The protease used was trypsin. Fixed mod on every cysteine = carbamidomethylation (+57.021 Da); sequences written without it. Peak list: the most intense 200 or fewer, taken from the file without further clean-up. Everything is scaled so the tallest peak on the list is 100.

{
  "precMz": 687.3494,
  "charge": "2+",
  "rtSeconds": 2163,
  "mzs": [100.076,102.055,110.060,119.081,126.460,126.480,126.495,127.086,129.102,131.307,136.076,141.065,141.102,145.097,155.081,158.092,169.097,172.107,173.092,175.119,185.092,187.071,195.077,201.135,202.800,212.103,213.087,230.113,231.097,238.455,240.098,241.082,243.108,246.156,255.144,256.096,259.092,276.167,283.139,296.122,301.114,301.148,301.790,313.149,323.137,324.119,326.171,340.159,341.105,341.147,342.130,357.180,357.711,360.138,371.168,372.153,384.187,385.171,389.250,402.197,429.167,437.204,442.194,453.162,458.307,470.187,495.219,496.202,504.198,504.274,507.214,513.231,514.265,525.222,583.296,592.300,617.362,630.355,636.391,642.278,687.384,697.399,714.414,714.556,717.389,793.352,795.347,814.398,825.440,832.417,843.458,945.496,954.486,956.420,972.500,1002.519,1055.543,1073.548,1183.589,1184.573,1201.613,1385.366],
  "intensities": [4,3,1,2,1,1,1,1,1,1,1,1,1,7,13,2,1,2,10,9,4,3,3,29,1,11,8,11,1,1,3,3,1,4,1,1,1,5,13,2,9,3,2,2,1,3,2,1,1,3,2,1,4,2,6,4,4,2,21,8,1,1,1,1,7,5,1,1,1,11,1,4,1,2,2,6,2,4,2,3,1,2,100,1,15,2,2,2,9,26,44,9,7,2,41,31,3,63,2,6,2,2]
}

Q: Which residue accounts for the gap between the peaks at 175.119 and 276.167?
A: Observed difference: 101.048. Matching residue: threonine (T). Residue mass: 101.048.

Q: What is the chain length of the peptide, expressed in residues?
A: Its length is 12 residues.

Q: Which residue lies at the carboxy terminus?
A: R = arginine.

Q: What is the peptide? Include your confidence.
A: ATQTEEPLDLTR, 0.99

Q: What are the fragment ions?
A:
ion	m/z
y6	714.41
y9	1073.55
y7	843.46
y8	972.50
y3	389.25
b3-H2O	283.14
b2-H2O	155.08
int TQ-H2O	212.10
y4	504.27
int TQ	230.11
b2	173.09
y1	175.12
y7-H2O	825.44
b4	402.20
int TE-H2O	213.09
y8-H2O	954.49
a2	145.10
y10-NH3	1184.57
y10-H2O 2+	592.30
y2	276.17
b4-H2O	384.19
y6 2+	357.71
b5-H2O	513.23
y9-H2O	1055.54
b6-H2O	642.28
b3	301.15
immonium E	102.06
int EE-H2O	241.08
y1-NH3	158.09
int TEE-H2O	342.13
int TEE	360.14
y5	617.36
y10	1201.61
int PLD	326.17
y10-H2O	1183.59
b4-NH3	385.17
int EE	259.09
int TE	231.10

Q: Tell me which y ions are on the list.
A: y1, y2, y3, y4, y5, y6, y7, y8, y9 and y10.

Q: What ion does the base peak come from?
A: Peak at m/z 714.414, assigned y6: the last 6 residues (PLDLTR), charge 1+.